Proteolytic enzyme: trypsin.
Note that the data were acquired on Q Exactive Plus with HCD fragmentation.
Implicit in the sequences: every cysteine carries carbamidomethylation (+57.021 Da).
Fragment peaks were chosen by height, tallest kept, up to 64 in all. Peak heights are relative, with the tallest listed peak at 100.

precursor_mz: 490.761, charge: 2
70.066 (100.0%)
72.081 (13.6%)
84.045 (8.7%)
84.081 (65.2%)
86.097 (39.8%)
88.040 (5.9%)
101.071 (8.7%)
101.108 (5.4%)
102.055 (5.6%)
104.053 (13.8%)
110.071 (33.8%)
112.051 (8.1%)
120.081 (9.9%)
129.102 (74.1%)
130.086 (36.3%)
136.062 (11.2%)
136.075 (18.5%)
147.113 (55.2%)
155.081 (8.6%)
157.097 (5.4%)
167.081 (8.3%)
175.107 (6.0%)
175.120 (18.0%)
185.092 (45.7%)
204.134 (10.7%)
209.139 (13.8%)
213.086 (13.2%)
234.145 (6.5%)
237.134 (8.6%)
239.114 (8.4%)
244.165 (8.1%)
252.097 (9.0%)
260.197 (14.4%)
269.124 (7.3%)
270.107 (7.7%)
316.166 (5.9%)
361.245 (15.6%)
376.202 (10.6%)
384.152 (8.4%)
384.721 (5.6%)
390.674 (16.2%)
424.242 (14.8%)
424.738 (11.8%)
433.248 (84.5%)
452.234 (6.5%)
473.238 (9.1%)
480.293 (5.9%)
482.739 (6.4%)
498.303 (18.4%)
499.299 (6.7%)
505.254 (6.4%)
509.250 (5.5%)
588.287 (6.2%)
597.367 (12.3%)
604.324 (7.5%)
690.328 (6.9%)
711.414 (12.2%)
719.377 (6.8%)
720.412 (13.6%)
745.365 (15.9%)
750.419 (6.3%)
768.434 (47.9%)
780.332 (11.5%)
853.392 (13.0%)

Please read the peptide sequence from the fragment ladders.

The precursor at m/z 490.761, charge 2+, has a neutral mass of 979.507 Da.

The y ions, taken from the C-terminus, build up from water plus a proton (19.018):
y1 147.113: +128.095 = K
y2 260.197: +113.084 = L/I
y3 361.245: +101.048 = T
y4 498.303: +137.058 = H
y5 597.367: +99.064 = V
y6 711.414: +114.047 = N
y7 768.434: +57.020 = G
How far from the last y ion to MH+? 212.08 = a mass that would fit D + P

b-ion series, N-terminus onward, starting at 1.007 (a proton):
b2 213.086: +212.079 = a mass that would fit D + P
b3 270.107: +57.021 = G
b4 384.152: +114.045 = N

What the steps support is <gap 212.079>GNVHTLK; they leave the rest open. Leu and Ile weigh the same, so both are written L.

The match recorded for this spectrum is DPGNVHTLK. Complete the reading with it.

212.079 = DP (calculated 212.080)
The peptide's calculated mass is 979.509 Da.

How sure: 99%
Peak identities: 70.066 = immonium P, 72.081 = immonium V, 84.081 = immonium K-NH3, 86.097 = immonium L/I, 88.040 = a(1), 101.108 = immonium K, 110.071 = immonium H, 129.102 = y(1)-H2O, 130.086 = y(1)-NH3, 147.113 = y(1), 155.081 = internal PG, 185.092 = a(2), 209.139 = internal VH-CO, 213.086 = b(2), 237.134 = internal VH, 239.114 = internal HT, 252.097 = b(3)-H2O, 260.197 = y(2), 269.124 = internal PGN, 270.107 = b(3), 361.245 = y(3), 384.152 = b(4), 384.721 = y(7)++, 424.242 = y(8)-H2O++, 424.738 = y(8)-NH3++, 433.248 = y(8)++, 480.293 = y(4)-H2O, 498.303 = y(4), 505.254 = internal PGNVH, 597.367 = y(5), 711.414 = y(6), 750.419 = y(7)-H2O, 768.434 = y(7)